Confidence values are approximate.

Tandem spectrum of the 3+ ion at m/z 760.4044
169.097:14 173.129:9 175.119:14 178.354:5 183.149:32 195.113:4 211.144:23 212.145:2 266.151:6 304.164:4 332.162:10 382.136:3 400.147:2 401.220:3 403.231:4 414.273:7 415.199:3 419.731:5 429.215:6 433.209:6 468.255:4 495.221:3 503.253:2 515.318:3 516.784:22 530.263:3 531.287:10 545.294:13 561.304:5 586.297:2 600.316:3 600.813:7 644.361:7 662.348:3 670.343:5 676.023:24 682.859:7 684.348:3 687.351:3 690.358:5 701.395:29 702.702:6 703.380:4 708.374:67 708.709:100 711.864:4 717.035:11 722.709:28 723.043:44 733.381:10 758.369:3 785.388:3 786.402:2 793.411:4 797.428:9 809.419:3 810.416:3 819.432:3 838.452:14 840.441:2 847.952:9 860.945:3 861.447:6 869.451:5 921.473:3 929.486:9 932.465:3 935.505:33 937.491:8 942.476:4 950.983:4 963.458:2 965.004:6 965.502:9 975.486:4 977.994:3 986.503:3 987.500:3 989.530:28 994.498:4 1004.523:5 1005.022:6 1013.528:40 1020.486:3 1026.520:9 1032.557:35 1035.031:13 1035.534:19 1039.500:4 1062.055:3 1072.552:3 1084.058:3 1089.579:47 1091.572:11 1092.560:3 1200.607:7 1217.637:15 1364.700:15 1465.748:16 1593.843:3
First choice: [Carbamyl]-IPPAYTKTFQGPPHGIQVER
Probability: 85%
Mods: carbamylation on the N-terminus
Molecular formula: C104H159N29O29
Calculated mass: 2278.1859 Da
Precursor error: +2.4 ppm
Explained intensity: 63%
Bond coverage: 18 of 19
Order not fixed by the main ion series: G15-I16
What each peak is:
int. PA 169.097
y1 175.119
int. PP 195.113
y4++ 266.151
y2 304.164
int. PAY 332.162
y3 403.231
y7++ 419.731
int. PPAY 429.215
int. PAYT 433.209
y8++ 468.255
y9++ 516.784
int. PPAYT 530.263
y4 531.287
y10++ 545.294
int. PAYTK 561.304
y11-H2O++ 600.316
y11-NH3++ 600.813
int. PAYTKT 662.348
y18+++ 676.023
y12++ 682.859
y6 701.395
y19+++ 708.374
y19+++ 13C 708.709
y13++ 733.381
y14++ 797.428
b15-H2O++ 809.419
y7 838.452
y15++ 847.952
y16++ 929.486
y8 935.505
y17++ 965.004
y17++ 13C 965.502
y18-H2O++ 1004.523
y18-NH3++ 1005.022
y18++ 1013.528
y9 1032.557
y19++ 1062.055
y10-NH3 1072.552
y10 1089.579
y11-NH3 1200.607
y11 1217.637
y12 1364.700
y13 1465.748
y14 1593.843

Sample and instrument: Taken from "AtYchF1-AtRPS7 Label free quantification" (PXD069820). Source species: Arabidopsis thaliana. Experimental condition: material: whole seedlings; time: 11 days old. Proteolysis was carried out with trypsin. Note that the data were acquired on Orbitrap Fusion Lumos with HCD fragmentation.